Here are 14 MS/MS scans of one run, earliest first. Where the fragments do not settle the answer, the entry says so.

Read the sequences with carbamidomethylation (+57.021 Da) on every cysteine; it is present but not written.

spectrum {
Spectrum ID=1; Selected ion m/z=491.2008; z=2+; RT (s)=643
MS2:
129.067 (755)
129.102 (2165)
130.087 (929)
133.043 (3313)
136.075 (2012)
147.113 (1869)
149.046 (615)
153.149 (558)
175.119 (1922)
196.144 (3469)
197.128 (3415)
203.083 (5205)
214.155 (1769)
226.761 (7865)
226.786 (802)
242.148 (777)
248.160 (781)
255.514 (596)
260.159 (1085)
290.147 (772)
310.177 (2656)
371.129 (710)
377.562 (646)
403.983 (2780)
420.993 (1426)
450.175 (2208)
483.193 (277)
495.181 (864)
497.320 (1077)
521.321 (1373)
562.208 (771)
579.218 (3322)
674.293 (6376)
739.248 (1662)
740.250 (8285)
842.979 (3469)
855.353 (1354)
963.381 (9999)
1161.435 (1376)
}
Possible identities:
1. QICECDR with an M+1 precursor: fairly high, 90%
Modifications: only the fixed ones
Molecular formula: C36H61N13O15S2
What each peak is:
| m/z | ion |
|---|---|
| 175.119 | y1 |
| 290.147 | y2 |
| 450.175 | y3 |
| 579.218 | y4 |
| 739.248 | y5 |
| 242.148 | b2 |
| 214.155 | a2 |
| 133.043 | Imm-C(cam) |
| 740.250 | y5 M+1 |

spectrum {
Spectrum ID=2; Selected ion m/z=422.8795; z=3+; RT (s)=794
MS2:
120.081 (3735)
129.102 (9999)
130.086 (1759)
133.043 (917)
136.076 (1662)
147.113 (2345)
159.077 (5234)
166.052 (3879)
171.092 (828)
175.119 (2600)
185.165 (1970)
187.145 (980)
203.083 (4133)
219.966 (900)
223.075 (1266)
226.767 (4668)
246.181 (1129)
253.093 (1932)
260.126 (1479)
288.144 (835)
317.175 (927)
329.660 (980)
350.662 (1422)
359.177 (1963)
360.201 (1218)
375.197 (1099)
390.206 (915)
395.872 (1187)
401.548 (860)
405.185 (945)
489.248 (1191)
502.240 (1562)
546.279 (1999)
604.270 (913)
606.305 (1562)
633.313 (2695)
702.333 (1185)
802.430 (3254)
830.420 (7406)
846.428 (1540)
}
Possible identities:
1. KHDHAQLLTGM(ox): medium, 75%
What each peak is:
| m/z | ion |
|---|---|
| 166.052 | y1 |
| 223.075 | y2 |
| 359.177 | b6 2+ |
| 830.420 | b7 |
| 159.077 | y2-CH4SO |
| 260.126 | y3-CH4SO |
| 350.662 | b6-NH3 2+ |
| 802.430 | a7 |
| 401.548 | parent-CH4SO 3+ |

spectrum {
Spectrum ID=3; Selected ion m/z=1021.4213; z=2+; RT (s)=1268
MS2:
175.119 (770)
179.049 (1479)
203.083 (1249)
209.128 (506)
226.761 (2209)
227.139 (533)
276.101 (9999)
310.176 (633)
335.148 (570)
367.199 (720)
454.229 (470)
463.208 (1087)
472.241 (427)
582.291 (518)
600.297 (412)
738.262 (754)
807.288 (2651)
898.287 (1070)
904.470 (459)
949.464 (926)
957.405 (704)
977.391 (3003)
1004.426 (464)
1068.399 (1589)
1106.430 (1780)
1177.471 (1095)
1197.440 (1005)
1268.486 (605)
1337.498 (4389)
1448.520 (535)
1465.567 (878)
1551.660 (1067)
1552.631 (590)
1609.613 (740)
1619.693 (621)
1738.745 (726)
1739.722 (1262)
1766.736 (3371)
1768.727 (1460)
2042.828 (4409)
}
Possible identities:
1. LTPGSQCVEGLCCDQCR with an M+2 precursor: medium, 80%
2. LTPGSQ(deam)CVEGLCCDQCR with an M+1 precursor: very low, 10%
What each peak is under the best match:
| m/z | ion |
|---|---|
| 175.119 | y1 |
| 335.148 | y2 |
| 463.208 | y3 |
| 738.262 | y5 |
| 898.287 | y6 |
| 1068.399 | y8 |
| 1197.440 | y9 |

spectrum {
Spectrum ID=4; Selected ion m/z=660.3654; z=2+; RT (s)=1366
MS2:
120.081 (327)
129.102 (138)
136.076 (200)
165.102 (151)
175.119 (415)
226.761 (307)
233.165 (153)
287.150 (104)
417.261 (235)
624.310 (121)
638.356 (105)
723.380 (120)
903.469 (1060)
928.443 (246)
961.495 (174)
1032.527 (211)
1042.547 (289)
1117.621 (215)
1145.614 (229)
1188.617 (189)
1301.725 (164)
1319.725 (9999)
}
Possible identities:
1. IFRPSCVTALR: fairly high, 90%
Modifications: only the fixed ones
Molecular formula: C58H98N18O15S
What each peak is:
| m/z | ion |
|---|---|
| 175.119 | y1 |
| 903.469 | y8 |
| 417.261 | b3 |
| 961.495 | b8 |
| 1032.527 | b9 |
| 1145.614 | b10 |
| 1042.547 | y9-NH3 |
| 233.165 | a2 |
| 1117.621 | a10 |
| 1319.725 | parent |
| 120.081 | Imm-F |

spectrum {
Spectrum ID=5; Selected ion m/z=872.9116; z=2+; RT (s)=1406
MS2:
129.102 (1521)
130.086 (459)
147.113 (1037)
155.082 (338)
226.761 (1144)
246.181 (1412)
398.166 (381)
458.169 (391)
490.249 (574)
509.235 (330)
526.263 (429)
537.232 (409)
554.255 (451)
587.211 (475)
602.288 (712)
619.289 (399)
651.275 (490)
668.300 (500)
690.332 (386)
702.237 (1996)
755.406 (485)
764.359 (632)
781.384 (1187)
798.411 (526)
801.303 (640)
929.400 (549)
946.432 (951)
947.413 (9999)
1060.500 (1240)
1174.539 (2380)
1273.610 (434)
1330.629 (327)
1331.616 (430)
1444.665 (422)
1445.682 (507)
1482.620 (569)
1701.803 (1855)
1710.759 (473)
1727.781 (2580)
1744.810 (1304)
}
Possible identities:
1. (carb)-KENGVNIPCAEEDVK: fairly high, 90%
Modifications: carbamylation on the N-terminus
Molecular formula: C71H117N21O28S
What each peak is:
| m/z | ion |
|---|---|
| 147.113 | y1 |
| 246.181 | y2 |
| 490.249 | y4 |
| 619.289 | y5 |
| 690.332 | y6 |
| 947.413 | y8 |
| 1060.500 | y9 |
| 1174.539 | y10 |
| 1273.610 | y11 |
| 1330.629 | y12 |
| 1444.665 | y13 |
| 798.411 | b7 |
| 129.102 | y1-H2O |
| 130.086 | y1-NH3 |
| 929.400 | y8-H2O |
| 398.166 | b3-NH3 |
| 554.255 | b5-NH3 |
| 668.300 | b6-NH3 |
| 781.384 | b7-NH3 |
| 1482.620 | b13-NH3 |
| 1744.810 | parent |
| 458.169 | internal PCAE |
| 587.211 | internal PCAEE |
| 702.237 | internal PCAEED |

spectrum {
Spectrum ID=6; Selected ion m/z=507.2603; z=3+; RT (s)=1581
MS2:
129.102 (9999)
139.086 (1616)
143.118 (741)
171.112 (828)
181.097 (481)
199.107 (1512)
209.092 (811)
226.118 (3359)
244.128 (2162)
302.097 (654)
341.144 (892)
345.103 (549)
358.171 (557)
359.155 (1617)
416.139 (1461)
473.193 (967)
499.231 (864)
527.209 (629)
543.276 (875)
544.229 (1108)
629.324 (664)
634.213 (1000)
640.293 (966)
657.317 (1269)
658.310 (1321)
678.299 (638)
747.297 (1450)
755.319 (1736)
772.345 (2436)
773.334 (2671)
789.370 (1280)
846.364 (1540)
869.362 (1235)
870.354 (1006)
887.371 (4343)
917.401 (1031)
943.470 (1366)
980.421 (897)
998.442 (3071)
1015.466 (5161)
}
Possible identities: no peptide assigned

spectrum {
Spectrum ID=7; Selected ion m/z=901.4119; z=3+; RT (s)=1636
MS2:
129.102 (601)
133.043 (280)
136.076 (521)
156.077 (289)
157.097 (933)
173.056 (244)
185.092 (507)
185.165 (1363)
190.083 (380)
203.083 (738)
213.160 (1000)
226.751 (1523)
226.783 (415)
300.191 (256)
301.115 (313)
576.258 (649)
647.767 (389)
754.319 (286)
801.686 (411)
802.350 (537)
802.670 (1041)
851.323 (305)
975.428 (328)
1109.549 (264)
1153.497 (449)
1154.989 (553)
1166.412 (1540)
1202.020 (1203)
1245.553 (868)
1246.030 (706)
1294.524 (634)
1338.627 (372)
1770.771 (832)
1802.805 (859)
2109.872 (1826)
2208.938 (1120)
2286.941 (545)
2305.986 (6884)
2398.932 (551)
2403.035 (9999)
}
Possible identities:
1. IVSPPVCGNELLEKGEECDCGSPR: fairly high, 90%
Modifications: only the fixed ones
Molecular formula: C110H180N32O41S3
What each peak is:
| m/z | ion |
|---|---|
| 576.258 | y5 |
| 851.323 | y7 |
| 1166.412 | y10 |
| 1294.524 | y11 |
| 647.767 | y11 2+ |
| 975.428 | y17 2+ |
| 2109.872 | y18 |
| 2208.938 | y19 |
| 2305.986 | y20 |
| 1153.497 | y20 2+ |
| 2403.035 | y21 |
| 1202.020 | y21 2+ |
| 801.686 | y21 3+ |
| 1245.553 | y22 2+ |
| 213.160 | b2 |
| 300.191 | b3 |
| 185.165 | a2 |
| 157.097 | internal SP-CO |
| 185.092 | internal SP |
| 301.115 | internal GNE |
| 133.043 | Imm-C(cam) |

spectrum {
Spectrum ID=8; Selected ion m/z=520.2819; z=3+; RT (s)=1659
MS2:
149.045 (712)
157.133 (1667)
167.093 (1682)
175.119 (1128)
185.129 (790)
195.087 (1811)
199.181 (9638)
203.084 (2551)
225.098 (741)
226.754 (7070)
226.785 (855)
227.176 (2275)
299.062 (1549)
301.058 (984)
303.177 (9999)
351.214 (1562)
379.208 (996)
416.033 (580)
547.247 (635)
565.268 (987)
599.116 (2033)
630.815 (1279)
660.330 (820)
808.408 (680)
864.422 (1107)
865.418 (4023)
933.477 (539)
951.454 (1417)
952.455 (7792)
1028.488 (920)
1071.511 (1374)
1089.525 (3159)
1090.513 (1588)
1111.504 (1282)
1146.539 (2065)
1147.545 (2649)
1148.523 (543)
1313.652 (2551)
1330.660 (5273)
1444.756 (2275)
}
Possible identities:
1. IIALGHSGFLEDQR with an M+3 precursor: high, 99%
Modifications: none
Molecular formula: C69H110N20O21
What each peak is:
| m/z | ion |
|---|---|
| 175.119 | y1 |
| 303.177 | y2 |
| 547.247 | y4 |
| 660.330 | y5 |
| 864.422 | y7 |
| 951.454 | y8 |
| 227.176 | b2 |
| 199.181 | a2 |
| 379.208 | internal ALGH |
| 865.418 | y7 M+1 |
| 952.455 | y8 M+1 |

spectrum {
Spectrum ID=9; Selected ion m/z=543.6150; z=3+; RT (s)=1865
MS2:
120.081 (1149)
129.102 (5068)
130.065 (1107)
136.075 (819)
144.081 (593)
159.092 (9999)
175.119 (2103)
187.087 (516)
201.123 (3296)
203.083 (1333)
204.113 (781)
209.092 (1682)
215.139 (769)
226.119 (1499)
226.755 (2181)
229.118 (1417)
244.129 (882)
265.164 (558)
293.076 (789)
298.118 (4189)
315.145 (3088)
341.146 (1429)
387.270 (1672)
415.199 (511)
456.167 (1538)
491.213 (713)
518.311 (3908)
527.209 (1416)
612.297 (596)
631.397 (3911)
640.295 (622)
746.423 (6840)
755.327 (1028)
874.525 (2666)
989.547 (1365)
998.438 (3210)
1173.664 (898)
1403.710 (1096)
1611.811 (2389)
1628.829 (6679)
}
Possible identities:
1. KN(-nh3)DDALDKDLMLVR: medium, 75%
What each peak is:
| m/z | ion |
|---|---|
| 175.119 | y1 |
| 387.270 | y3 |
| 518.311 | y4 |
| 631.397 | y5 |
| 746.423 | y6 |
| 874.525 | y7 |
| 989.547 | y8 |
| 1173.664 | y10 |
| 1403.710 | y12 |
| 226.119 | b2 |
| 341.146 | b3 |
| 456.167 | b4 |
| 527.209 | b5 |
| 640.295 | b6 |
| 755.327 | b7 |
| 998.438 | b9 |
| 209.092 | b2-NH3 |
| 491.213 | b9-NH3 2+ |
| 612.297 | a6 |
| 1628.829 | parent |
| 201.123 | internal LD-CO |
| 229.118 | internal LD |
| 244.129 | internal DK |

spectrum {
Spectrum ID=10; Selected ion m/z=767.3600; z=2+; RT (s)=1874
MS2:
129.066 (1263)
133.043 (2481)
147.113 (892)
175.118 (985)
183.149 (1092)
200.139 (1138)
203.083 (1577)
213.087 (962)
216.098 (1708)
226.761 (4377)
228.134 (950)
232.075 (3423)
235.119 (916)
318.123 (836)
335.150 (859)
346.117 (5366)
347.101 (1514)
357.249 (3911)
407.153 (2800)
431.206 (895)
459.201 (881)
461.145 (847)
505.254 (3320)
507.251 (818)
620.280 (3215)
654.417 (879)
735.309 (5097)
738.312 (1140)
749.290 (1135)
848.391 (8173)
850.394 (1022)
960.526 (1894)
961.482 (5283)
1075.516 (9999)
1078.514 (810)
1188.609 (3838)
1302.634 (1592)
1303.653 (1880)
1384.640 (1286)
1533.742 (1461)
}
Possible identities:
1. CANINILDDAVCR: medium, 75%
What each peak is:
| m/z | ion |
|---|---|
| 175.118 | y1 |
| 335.150 | y2 |
| 505.254 | y4 |
| 620.280 | y5 |
| 735.309 | y6 |
| 848.391 | y7 |
| 961.482 | y8 |
| 1075.516 | y9 |
| 1188.609 | y10 |
| 1302.634 | y11 |
| 232.075 | b2 |
| 346.117 | b3 |
| 459.201 | b4 |
| 133.043 | a1 |
| 318.123 | a3 |
| 431.206 | a4 |
| 200.139 | internal NI-CO |
| 228.134 | internal NI |

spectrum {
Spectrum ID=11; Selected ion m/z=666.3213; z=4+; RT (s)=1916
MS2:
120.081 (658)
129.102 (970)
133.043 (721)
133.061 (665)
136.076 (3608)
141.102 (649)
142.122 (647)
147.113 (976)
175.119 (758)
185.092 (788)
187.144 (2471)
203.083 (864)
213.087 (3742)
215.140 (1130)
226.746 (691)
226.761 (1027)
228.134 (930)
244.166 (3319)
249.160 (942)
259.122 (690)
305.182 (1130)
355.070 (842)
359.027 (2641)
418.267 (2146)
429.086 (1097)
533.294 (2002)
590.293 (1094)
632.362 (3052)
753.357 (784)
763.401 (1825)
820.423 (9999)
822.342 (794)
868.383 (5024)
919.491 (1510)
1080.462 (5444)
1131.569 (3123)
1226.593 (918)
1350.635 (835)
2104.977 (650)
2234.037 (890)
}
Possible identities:
1. LTTIEFDHQTLGHAYIATMCDPK: medium, 75%
What each peak is:
| m/z | ion |
|---|---|
| 147.113 | y1 |
| 244.166 | y2 |
| 822.342 | y7 |
| 2104.977 | y18 |
| 2234.037 | y19 |
| 215.140 | b2 |
| 820.423 | b7 |
| 129.102 | y1-H2O |
| 187.144 | a2 |
| 120.081 | Imm-F |
| 133.043 | Imm-C(cam) |
| 136.076 | Imm-Y |

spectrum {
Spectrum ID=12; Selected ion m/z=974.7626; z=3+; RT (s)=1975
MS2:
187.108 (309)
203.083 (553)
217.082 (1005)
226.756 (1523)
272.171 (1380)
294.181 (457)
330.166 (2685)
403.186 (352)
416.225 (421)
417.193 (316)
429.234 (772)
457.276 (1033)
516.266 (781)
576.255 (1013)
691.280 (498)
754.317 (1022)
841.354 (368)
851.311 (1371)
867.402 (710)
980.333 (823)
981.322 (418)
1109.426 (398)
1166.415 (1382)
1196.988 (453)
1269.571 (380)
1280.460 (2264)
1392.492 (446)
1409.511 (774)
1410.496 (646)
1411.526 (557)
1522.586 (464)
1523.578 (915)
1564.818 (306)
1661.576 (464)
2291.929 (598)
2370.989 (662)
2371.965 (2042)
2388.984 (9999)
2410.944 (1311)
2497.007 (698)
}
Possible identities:
1. TDIVSPPVCGNELLEMGEECDCGSPR with an M+1 precursor: fairly high, 90%
Modifications: only the fixed ones
Molecular formula: C117H189N33O46S4
What each peak is:
| m/z | ion |
|---|---|
| 272.171 | y2 |
| 416.225 | y4 |
| 576.255 | y5 |
| 691.280 | y6 |
| 851.311 | y7 |
| 1166.415 | y10 |
| 217.082 | b2 |
| 330.166 | b3 |
| 429.234 | b4 |
| 516.266 | b5 |
| 1269.571 | b12 |
| 187.108 | internal VS |
| 294.181 | internal PPV |

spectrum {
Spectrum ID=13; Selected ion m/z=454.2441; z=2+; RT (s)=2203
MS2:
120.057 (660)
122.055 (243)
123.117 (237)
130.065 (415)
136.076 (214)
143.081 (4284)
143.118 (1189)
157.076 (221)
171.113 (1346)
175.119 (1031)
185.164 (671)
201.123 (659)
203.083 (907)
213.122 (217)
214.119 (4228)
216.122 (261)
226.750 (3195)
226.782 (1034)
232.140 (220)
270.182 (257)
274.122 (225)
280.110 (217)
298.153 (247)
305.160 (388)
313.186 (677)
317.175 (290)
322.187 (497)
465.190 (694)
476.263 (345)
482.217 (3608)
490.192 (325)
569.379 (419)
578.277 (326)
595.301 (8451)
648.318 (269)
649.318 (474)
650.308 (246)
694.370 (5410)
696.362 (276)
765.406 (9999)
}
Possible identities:
1. (carb)-VAVICFR: fairly high, 85%
Modifications: carbamylation on the N-terminus
Molecular formula: C40H66N12O10S
What each peak is:
| m/z | ion |
|---|---|
| 175.119 | y1 |
| 322.187 | y2 |
| 482.217 | y3 |
| 595.301 | y4 |
| 298.153 | y4 2+ |
| 694.370 | y5 |
| 765.406 | y6 |
| 143.081 | b1 |
| 214.119 | b2 |
| 313.186 | b3 |
| 305.160 | y2-NH3 |
| 465.190 | y3-NH3 |
| 578.277 | y4-NH3 |
| 143.118 | internal AV-CO |
| 171.113 | internal AV |
| 274.122 | internal IC |

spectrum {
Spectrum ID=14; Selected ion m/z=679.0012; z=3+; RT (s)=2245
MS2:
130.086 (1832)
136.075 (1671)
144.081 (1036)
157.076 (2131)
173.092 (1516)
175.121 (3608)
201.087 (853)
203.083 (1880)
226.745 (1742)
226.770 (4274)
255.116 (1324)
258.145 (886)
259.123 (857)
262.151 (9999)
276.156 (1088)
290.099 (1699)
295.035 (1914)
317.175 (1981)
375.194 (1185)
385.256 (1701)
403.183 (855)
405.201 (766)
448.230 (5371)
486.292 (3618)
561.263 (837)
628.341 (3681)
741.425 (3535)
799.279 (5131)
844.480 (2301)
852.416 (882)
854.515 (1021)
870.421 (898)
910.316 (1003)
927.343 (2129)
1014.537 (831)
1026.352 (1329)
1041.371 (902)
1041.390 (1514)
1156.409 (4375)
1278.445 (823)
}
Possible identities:
1. SSDLINNYNCLLNEPLR: high, 99%
Modifications: only the fixed ones
Molecular formula: C86H139N25O30S
What each peak is:
| m/z | ion |
|---|---|
| 175.121 | y1 |
| 385.256 | y3 |
| 628.341 | y5 |
| 741.425 | y6 |
| 854.515 | y7 |
| 1014.537 | y8 |
| 290.099 | b3 |
| 403.183 | b4 |
| 136.075 | Imm-Y |

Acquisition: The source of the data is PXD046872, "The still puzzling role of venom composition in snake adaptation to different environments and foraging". Conditions of this sample: material: venom (pooled per species); extract: in-solution tryptic digest (FASP); setting: wild-caught, Amazon rainforest. Proteolysis was carried out with trypsin. These spectra were measured on Orbitrap Exploris 480.